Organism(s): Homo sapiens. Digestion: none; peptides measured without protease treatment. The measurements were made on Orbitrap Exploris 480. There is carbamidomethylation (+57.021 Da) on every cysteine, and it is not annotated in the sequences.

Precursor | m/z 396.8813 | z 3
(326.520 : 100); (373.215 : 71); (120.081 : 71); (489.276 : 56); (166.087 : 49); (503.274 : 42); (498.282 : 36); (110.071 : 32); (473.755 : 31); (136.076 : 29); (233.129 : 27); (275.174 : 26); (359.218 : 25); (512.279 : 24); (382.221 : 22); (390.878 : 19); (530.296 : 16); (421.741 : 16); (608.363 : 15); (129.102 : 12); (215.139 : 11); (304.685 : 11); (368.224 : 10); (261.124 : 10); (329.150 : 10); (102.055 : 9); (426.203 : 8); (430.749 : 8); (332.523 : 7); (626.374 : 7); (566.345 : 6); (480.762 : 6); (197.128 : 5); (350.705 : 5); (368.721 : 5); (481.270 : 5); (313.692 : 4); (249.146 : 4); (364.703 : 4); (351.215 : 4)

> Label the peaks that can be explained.
| m/z | ion |
|---|---|
| 166.087 | y1 +F |
| 329.150 | y2 +Y |
| 426.203 | y3 +P |
| 473.755 | y7^2+ |
| 530.296 | y8^2+ +I |
| 626.374 | b5 |
| 313.692 | b5^2+ |
| 382.221 | b6^2+ +H |
| 430.749 | b7^2+ +P |
| 512.279 | b8^2+ +Y |
| 608.363 | b5-18 |
| 304.685 | b5-18^2+ |
| 373.215 | b6-18^2+ |
| 421.741 | b7-18^2+ |
| 503.274 | b8-18^2+ |
| 102.055 | a1 |
| 215.139 | a2 |
| 390.878 | precursor-18^3+ |
| 233.129 | int(PY-28) |
| 261.124 | int(PY) |
| 110.071 | imm H |
| 120.081 | imm F |
| 136.076 | imm Y |

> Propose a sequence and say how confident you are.
EIARRHPYF [99%]

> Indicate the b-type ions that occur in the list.
b5, b6, b7 and b8.

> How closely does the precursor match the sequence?
The calculated m/z equals 396.8806; accordingly, the error equals +1.8 ppm.

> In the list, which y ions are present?
y1, y2, y3, y7 and y8.